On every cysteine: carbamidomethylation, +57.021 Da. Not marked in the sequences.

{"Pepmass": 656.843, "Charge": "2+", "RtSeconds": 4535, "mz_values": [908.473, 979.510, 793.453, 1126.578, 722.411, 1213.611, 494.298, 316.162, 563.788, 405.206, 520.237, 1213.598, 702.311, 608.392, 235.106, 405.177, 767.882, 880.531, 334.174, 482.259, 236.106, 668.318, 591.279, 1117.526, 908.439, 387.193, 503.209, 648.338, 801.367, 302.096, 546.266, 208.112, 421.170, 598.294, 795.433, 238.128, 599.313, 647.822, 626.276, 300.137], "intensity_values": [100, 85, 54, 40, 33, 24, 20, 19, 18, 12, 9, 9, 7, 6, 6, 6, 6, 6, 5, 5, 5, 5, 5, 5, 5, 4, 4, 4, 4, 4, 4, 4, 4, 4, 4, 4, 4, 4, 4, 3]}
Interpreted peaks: 908.473: y8 | 979.510: y9 | 793.453: y7 | 1126.578: y10 | 722.411: y6 | 1213.611: y11 | 494.298: y4 | 316.162: b3-H2O | 563.788: y10^2 | 405.206: b4 | 520.237: b5 | 235.106: int(SF) | 405.177: int(FADA) | 334.174: b3 | 591.279: b6 | 648.338: parent-NH3^2 | 801.367: b8-H2O | 302.096: int(DAD) | 421.170: int(SFAD) | 598.294: y11-H2O^2
Interpretation: VSFADADLSLFK, 0.99
Modifications: none
Chemical formula: C61H93N13O19
Matched intensity: 83%
Backbone bonds with an ion: 7 of 11
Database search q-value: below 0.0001
Observed mass: 1311.671 Da

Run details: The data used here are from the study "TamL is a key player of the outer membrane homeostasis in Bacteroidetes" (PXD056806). The specimen is from Flavobacterium johnsoniae. Sample details: medium: CYE medium. Protein digestion was performed with trypsin. Acquired on timsTOF Pro.